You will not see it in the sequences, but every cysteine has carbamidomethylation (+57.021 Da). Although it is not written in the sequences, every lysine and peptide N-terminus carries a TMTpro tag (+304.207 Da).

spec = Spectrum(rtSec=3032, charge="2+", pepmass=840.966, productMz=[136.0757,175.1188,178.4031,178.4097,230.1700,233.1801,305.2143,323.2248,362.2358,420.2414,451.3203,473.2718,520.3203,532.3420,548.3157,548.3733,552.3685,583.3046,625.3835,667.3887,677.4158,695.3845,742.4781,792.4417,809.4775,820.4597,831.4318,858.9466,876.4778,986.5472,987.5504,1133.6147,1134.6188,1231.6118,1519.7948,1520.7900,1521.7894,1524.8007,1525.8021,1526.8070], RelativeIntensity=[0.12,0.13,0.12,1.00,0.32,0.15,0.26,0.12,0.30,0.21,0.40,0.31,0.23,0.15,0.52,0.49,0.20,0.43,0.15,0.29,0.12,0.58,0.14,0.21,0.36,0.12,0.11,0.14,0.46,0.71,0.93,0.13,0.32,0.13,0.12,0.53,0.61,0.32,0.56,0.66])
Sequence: GWFPSSYTK
Estimated confidence: almost certain, 99%
Intensity explained: 30%
Bond coverage: 6 of 8
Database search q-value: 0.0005
From protein: BAR/IMD domain-containing adapter protein 2-like 1 (BAIAP2L1, Q9UHR4)
Measured neutral mass: 1679.917 Da
Interpreted peaks:
136.0757  imm(Y)
305.2143  whole tag
362.2358  b1
451.3203  y1
520.3203  a2
548.3157  b2
552.3685  y2
667.3887  a3
695.3845  b3
792.4417  b4
986.5472  y6
1133.6147  y7

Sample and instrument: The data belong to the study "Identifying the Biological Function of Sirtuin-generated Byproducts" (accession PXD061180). The sample comes from Homo sapiens. Enzyme: trypsin. MS instrument: Orbitrap Fusion Lumos | fragmentation: HCD.